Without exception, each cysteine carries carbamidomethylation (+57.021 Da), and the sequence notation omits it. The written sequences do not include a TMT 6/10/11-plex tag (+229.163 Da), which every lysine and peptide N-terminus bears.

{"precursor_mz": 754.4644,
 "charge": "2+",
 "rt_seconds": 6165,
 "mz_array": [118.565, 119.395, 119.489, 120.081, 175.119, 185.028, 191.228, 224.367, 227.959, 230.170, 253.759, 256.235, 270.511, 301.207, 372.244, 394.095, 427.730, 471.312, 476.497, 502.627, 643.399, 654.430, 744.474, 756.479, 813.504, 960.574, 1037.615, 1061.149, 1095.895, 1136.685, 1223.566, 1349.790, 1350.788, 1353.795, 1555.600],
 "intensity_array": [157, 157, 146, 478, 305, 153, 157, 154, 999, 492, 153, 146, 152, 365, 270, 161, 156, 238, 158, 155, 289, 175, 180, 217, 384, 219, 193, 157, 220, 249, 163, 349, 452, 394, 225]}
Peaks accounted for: 120.081 (imm F) | 175.119 (y1) | 230.170 (intact tag) | 301.207 (b1) | 372.244 (b2) | 471.312 (b3) | 643.399 (b5) | 756.479 (b6) | 813.504 (b7) | 960.574 (b8) | 1037.615 (y9) | 1136.685 (y10)
Suggested sequence: AAVTAIGFILFR
Certainty: near certain
Alternatives: n/a
Precursor mass error: +1.1 ppm; Cleavages seen: 8 of 11; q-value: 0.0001; Organism: Drosophila melanogaster; Order not fixed by the main ion series: T4-A5, I9-F11

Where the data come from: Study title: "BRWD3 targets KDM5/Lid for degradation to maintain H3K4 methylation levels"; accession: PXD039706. Biological source: Drosophila melanogaster. The sample: material: embryos; time: 18-24 h after egg laying; extract: anti-HA immunoprecipitation; mixed conditions: BRWD3-HA IP and Oregon-R control IP, 3 replicates each. The protein sample was treated with trypsin for digestion. The instrument was Orbitrap Fusion, and the fragmentation method was HCD.